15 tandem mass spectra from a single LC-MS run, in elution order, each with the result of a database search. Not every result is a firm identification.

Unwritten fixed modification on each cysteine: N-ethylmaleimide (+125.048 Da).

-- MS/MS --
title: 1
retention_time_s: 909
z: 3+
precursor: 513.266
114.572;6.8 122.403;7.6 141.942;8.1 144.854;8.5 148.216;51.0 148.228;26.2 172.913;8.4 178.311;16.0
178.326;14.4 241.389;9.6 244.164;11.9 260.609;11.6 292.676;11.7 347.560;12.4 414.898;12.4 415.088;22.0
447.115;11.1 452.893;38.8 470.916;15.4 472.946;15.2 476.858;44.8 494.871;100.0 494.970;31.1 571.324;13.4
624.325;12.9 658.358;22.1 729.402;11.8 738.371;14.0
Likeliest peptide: GPRNAGAGGAASAAGGAPK (confidence 90%)
Explained peaks: {"244.164": "y(2)", "571.324": "y(7)", "624.325": "b(7)", "658.358": "y(8)", "729.402": "y(9)", "738.371": "b(9)"}

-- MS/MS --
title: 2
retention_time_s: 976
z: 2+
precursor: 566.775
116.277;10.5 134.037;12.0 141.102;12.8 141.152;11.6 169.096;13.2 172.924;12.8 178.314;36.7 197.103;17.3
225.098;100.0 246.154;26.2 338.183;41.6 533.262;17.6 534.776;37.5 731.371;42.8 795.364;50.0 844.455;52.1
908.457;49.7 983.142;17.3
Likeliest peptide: SHLSM(ox)VSEAR (confidence 90%)
Explained peaks: {"197.103": "a(2)", "225.098": "b(2)", "246.154": "y(2)", "338.183": "b(3)", "534.776": "parent-CH4SO 2+", "731.371": "y(7)-CH4SO", "795.364": "y(7)", "844.455": "y(8)-CH4SO", "908.457": "y(8)"}

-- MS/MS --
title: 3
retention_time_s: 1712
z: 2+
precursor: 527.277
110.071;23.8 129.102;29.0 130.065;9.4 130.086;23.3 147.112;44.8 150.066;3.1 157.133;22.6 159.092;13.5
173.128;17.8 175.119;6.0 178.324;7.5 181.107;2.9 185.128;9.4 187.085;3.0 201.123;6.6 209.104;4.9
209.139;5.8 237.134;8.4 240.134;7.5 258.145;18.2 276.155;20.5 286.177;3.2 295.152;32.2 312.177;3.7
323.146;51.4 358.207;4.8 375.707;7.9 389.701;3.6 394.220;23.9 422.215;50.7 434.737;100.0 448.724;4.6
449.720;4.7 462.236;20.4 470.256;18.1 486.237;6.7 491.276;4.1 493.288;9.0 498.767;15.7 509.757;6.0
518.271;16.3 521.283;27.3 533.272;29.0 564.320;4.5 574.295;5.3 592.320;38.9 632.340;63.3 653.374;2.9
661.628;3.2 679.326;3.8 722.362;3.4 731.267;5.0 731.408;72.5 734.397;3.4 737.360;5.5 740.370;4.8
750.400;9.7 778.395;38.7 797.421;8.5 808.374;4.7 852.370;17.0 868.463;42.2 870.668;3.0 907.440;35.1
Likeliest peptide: GGAHVVAWEK (confidence 99%)
Explained peaks: {"110.071": "immonium H", "129.102": "y(1)-H2O", "130.086": "y(1)-NH3", "147.112": "y(1)", "159.092": "immonium W", "181.107": "internal-AH-CO", "209.104": "internal-AH", "209.139": "internal-HV-CO", "237.134": "internal-HV", "258.145": "y(2)-H2O", "276.155": "y(2)", "295.152": "a(4)", "323.146": "b(4)", "389.701": "b(8) 2+", "394.220": "a(5)", "422.215": "b(5)", "434.737": "y(7) 2+", "462.236": "y(3)", "470.256": "y(8) 2+", "486.237": "internal-VAWE", "493.288": "a(6)", "498.767": "y(9) 2+", "518.271": "parent-H2O 2+", "521.283": "b(6)", "533.272": "y(4)", "592.320": "b(7)", "632.340": "y(5)", "731.408": "y(6)", "750.400": "a(8)", "778.395": "b(8)", "868.463": "y(7)", "907.440": "b(9)"}

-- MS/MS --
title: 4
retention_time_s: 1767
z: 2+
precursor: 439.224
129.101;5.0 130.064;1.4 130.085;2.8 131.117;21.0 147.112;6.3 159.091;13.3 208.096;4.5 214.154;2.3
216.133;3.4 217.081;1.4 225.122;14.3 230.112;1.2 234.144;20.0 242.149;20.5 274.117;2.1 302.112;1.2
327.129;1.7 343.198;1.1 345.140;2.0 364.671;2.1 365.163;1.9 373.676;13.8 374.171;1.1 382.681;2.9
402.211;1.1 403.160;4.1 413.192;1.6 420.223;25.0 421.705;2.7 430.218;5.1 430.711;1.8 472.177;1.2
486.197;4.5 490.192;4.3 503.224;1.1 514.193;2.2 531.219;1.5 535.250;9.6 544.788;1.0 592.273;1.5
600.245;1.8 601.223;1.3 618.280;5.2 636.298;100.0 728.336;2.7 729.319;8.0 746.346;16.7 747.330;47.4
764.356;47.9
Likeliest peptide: IQTDWSK (confidence 99%)
Explained peaks: {"129.101": "y(1)-H2O", "130.085": "y(1)-NH3", "147.112": "y(1)", "159.091": "immonium W", "214.154": "a(2)", "216.133": "y(2)-H2O", "217.081": "internal-TD", "225.122": "b(2)-NH3", "230.112": "internal-QT", "234.144": "y(2)", "242.149": "b(2)", "274.117": "internal-WS", "302.112": "internal-DW", "327.129": "internal-QTD-H2O", "343.198": "b(3)", "345.140": "internal-QTD", "373.676": "y(6)-H2O 2+", "374.171": "y(6)-NH3 2+", "382.681": "y(6) 2+", "402.211": "y(3)-H2O", "403.160": "internal-TDW", "420.223": "y(3)", "430.218": "parent-H2O 2+", "430.711": "parent-NH3 2+", "490.192": "internal-TDWS", "531.219": "internal-QTDW", "535.250": "y(4)", "636.298": "y(5)", "746.346": "y(6)-H2O", "747.330": "y(6)-NH3", "764.356": "y(6)"}

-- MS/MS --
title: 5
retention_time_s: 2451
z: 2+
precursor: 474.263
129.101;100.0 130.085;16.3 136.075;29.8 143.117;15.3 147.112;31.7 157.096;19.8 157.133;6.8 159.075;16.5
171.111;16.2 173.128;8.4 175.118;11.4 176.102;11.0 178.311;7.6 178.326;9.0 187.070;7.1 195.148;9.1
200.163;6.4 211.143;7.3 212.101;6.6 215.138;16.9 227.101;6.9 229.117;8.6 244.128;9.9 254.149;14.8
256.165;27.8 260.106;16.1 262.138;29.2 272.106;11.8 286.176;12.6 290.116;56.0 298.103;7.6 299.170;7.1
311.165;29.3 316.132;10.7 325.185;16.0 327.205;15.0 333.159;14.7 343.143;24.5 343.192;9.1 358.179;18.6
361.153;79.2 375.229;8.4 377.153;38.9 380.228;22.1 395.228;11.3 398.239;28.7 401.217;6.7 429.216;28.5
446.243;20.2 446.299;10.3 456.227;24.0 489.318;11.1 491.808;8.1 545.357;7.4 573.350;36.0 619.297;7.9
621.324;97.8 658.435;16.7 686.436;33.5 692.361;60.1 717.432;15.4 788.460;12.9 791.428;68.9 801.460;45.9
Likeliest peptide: GVVAPETFK (confidence 98%)
Explained peaks: {"129.101": "a(2)", "130.085": "y(1)-NH3", "147.112": "y(1)", "157.096": "b(2)", "256.165": "b(3)", "311.165": "y(5) 2+", "327.205": "b(4)", "395.228": "y(3)", "621.324": "y(5)", "692.361": "y(6)", "791.428": "y(7)"}

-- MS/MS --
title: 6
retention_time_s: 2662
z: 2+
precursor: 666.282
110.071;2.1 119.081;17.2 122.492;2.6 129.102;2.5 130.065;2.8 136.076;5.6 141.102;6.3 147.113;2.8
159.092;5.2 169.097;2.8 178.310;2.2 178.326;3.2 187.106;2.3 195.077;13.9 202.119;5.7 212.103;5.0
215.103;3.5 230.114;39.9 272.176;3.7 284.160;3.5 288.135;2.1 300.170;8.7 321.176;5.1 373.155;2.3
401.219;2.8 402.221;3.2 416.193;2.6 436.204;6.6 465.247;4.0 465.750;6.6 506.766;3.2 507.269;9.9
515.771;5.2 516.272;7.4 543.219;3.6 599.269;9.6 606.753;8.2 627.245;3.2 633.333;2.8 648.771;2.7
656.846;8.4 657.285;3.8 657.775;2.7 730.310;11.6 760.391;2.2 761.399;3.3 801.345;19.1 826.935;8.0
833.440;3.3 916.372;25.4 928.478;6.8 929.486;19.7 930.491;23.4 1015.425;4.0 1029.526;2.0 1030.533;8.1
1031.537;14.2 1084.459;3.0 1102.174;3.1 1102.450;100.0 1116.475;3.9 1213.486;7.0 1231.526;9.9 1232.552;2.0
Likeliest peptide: TQWDAMYDSSK (confidence 99%)
Explained peaks: {"129.102": "y(1)-H2O", "136.076": "immonium Y", "147.113": "y(1)", "159.092": "immonium W", "202.119": "a(2)", "212.103": "b(2)-H2O", "230.114": "b(2)", "321.176": "y(3)", "416.193": "b(3)", "436.204": "y(4)", "543.219": "y(9)-NH3 2+", "599.269": "y(5)", "606.753": "y(10)-H2O 2+", "657.775": "parent-NH3 2+", "730.310": "y(6)", "801.345": "y(7)", "916.372": "y(8)", "1102.450": "y(9)", "1213.486": "y(10)-NH3"}

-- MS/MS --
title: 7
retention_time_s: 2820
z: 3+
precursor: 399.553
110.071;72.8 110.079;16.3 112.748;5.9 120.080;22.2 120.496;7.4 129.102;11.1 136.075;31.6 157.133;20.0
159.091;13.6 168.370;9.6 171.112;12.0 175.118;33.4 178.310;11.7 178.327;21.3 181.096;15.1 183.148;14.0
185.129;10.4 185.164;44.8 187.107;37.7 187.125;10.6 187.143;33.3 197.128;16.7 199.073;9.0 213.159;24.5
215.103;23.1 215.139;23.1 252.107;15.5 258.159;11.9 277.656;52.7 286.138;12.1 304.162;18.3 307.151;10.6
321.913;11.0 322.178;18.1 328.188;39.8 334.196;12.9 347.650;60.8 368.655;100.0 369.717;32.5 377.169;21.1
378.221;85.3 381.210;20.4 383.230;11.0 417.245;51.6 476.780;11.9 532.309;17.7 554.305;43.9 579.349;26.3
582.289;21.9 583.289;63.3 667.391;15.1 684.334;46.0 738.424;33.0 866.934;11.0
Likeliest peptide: M(ox)PTIAIHLER (confidence 99%)
Explained peaks: {"110.071": "immonium H", "175.118": "y(1)", "181.096": "b(2)-CH4SO", "277.656": "y(4) 2+", "304.162": "y(2)", "334.196": "y(5) 2+", "369.717": "y(6) 2+", "378.221": "parent-CH4SO 3+", "383.230": "internal-PTIA", "417.245": "y(3)", "476.780": "y(8) 2+", "554.305": "y(4)", "579.349": "b(6)-CH4SO", "667.391": "y(5)", "738.424": "y(6)"}

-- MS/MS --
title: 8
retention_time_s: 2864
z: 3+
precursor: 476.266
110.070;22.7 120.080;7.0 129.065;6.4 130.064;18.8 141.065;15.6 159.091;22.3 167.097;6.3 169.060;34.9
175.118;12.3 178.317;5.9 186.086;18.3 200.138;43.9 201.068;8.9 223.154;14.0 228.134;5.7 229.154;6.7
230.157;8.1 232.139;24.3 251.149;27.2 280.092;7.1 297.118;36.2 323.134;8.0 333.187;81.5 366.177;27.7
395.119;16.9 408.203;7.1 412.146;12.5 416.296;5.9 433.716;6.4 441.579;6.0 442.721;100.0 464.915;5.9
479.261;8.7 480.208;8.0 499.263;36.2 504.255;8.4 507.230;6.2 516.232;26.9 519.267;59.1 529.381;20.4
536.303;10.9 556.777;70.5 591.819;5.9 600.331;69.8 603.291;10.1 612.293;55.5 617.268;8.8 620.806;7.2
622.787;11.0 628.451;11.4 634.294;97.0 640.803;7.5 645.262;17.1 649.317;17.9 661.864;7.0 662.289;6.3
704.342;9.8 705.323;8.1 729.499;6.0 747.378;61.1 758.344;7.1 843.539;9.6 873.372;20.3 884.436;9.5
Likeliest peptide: NIGACNTVIIRK (confidence 90%)
Explained peaks: {"200.138": "a(2)", "228.134": "b(2)", "416.296": "y(3)", "529.381": "y(4)", "536.303": "y(8) 2+", "591.819": "y(10)-NH3 2+", "600.331": "y(10) 2+", "628.451": "y(5)", "729.499": "y(6)", "843.539": "y(7)"}

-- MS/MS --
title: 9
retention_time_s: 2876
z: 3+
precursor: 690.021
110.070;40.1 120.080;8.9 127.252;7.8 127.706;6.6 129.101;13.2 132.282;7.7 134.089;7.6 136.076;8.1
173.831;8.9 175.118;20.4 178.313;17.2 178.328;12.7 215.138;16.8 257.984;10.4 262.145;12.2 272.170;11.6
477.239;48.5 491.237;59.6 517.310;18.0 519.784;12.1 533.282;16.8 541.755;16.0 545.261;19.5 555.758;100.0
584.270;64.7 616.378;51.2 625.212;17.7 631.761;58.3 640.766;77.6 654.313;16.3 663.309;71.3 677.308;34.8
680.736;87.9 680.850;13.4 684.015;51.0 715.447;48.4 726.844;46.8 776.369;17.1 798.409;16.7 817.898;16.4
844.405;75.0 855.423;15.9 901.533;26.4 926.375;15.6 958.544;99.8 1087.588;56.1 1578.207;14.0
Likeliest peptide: RGQVASMGGHEGWVVTVAAR (confidence 90%)
Explained peaks: {"110.070": "immonium H", "175.118": "y(1)", "491.237": "b(10) 2+", "517.310": "y(5)", "555.758": "b(11) 2+", "584.270": "b(12) 2+", "616.378": "y(6)", "677.308": "b(13) 2+", "684.015": "parent-H2O 3+", "715.447": "y(7)", "726.844": "b(14) 2+", "776.369": "b(15) 2+", "817.898": "b(16)-H2O 2+", "844.405": "b(9)", "855.423": "y(17)-NH3 2+", "901.533": "y(8)", "958.544": "y(9)", "1087.588": "y(10)"}

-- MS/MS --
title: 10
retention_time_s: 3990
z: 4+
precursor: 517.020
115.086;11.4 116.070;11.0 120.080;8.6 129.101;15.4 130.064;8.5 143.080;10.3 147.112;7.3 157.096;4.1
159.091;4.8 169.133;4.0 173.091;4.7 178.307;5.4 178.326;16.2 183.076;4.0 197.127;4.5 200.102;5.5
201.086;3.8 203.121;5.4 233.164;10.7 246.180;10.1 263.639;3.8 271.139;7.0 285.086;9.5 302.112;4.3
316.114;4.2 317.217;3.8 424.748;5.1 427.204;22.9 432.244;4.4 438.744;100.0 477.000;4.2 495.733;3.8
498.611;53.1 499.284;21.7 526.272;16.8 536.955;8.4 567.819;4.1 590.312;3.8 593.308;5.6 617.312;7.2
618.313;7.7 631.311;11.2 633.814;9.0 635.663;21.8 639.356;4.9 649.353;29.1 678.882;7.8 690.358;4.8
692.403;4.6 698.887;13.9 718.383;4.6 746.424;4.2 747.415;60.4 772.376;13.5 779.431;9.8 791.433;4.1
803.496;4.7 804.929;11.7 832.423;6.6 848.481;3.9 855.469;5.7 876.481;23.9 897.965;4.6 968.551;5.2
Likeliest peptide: AAQWDPVYRPLELVDRH (confidence 99%)
Explained peaks: {"115.086": "a(2)", "143.080": "b(2)", "159.091": "immonium W", "263.639": "y(4) 2+", "271.139": "b(3)", "427.204": "y(3)", "432.244": "y(7)-H2O 2+", "498.611": "y(12) 3+", "526.272": "y(4)", "536.955": "y(13) 3+", "567.819": "y(9) 2+", "639.356": "y(5)", "649.353": "y(10) 2+", "698.887": "y(11) 2+", "747.415": "y(12) 2+", "804.929": "y(13) 2+", "897.965": "y(14) 2+"}

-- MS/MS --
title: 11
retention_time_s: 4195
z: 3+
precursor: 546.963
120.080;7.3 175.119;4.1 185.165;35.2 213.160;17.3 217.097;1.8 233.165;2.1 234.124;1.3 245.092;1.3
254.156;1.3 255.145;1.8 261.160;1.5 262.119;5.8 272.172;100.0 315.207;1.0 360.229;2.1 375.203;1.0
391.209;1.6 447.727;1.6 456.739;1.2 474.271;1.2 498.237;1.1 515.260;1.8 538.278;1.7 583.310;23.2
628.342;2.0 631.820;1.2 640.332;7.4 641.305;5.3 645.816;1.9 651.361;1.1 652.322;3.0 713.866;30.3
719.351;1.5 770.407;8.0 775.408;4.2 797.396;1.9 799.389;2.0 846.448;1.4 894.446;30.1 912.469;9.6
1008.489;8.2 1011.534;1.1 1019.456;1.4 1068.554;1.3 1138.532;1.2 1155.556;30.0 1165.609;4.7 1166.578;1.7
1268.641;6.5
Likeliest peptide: VLFNPGVHFLQDPR (confidence 99%)
Explained peaks: {"120.080": "immonium F", "175.119": "y(1)", "185.165": "a(2)", "213.160": "b(2)", "233.165": "internal-LF-CO", "234.124": "internal-FN-CO", "255.145": "y(2)-NH3", "261.160": "internal-LF", "262.119": "internal-FN", "272.172": "y(2)", "360.229": "b(3)", "375.203": "internal-LFN", "391.209": "internal-PGVH", "456.739": "y(7) 2+", "474.271": "b(4)", "498.237": "y(4)-NH3", "515.260": "y(4)", "538.278": "internal-PGVHF", "583.310": "y(10) 2+", "628.342": "b(6)", "631.820": "y(11)-NH3 2+", "640.332": "y(11) 2+", "651.361": "internal-PGVHFL", "713.866": "y(12) 2+", "770.407": "y(13) 2+", "775.408": "y(6)", "912.469": "y(7)", "1011.534": "b(9)", "1068.554": "y(9)", "1165.609": "y(10)"}

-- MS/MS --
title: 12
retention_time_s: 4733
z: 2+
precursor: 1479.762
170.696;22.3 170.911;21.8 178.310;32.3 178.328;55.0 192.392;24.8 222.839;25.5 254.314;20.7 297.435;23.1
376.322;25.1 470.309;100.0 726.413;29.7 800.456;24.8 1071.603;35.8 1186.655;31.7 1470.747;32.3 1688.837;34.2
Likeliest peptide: GVVIAGTGAGSLTDAGMTNVDATVSSGVPVVR (confidence 60%) / another sequence or form (confidence 40%)
Explained peaks: {"470.309": "y(4)", "726.413": "b(9)", "800.456": "y(8)", "1071.603": "y(11)", "1186.655": "y(12)", "1470.747": "parent-H2O 2+", "1688.837": "y(17)"}

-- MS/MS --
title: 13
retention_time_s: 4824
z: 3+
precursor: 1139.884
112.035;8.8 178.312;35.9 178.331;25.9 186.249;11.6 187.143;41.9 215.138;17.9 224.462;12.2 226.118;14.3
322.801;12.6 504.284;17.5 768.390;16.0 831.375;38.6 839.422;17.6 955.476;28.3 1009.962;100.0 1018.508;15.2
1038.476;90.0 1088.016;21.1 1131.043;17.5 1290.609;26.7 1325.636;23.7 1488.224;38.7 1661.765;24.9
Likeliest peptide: TLNDPQVAYQLVGPPYPYTETDAHGWSELR (confidence 90%)
Explained peaks: {"187.143": "a(2)", "215.138": "b(2)", "226.118": "internal-PQ", "504.284": "y(4)", "768.390": "b(7)", "831.375": "y(14) 2+", "839.422": "b(8)", "955.476": "y(8)", "1009.962": "y(17) 2+", "1038.476": "y(18) 2+", "1088.016": "y(19) 2+", "1325.636": "y(23) 2+", "1661.765": "y(14)"}

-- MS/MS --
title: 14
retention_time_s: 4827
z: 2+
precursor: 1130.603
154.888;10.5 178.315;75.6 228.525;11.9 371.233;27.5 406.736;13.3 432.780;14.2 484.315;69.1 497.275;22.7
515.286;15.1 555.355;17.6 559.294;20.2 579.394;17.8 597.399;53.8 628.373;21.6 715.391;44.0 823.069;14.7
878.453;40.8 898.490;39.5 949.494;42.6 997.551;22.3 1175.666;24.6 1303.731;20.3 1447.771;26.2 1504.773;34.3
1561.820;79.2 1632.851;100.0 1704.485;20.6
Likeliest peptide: GSVASLIAGGGSGALLAYGVQQQR (confidence 90%)
Explained peaks: {"371.233": "internal-VASL", "497.275": "b(6)-H2O", "515.286": "b(6)", "559.294": "y(4)", "628.373": "b(7)", "715.391": "y(6)", "878.453": "y(7)", "949.494": "y(8)", "1175.666": "y(10)", "1303.731": "y(12)", "1447.771": "y(14)", "1504.773": "y(15)", "1561.820": "y(16)", "1632.851": "y(17)"}

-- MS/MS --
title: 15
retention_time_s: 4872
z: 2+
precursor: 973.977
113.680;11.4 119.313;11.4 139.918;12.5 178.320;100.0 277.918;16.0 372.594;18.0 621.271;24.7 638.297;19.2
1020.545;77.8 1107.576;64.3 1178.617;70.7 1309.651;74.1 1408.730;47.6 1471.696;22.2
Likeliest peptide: NPCVVMASPGFLTSGVSR (confidence 90%)
Explained peaks: {"621.271": "b(5)-NH3", "638.297": "b(5)", "1020.545": "y(10)", "1107.576": "y(11)", "1178.617": "y(12)", "1309.651": "y(13)", "1408.730": "y(14)"}

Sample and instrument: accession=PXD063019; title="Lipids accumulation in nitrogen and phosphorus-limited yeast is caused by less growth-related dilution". The study's record names Yarrowia lipolytica and Rhodotorula toruloides. Conditions of this sample: strain: IFO0880; material: cells; method: label-free data-dependent acquisition, Orbitrap Fusion Lumos. The protease here was trypsin. Fragmentation = HCD.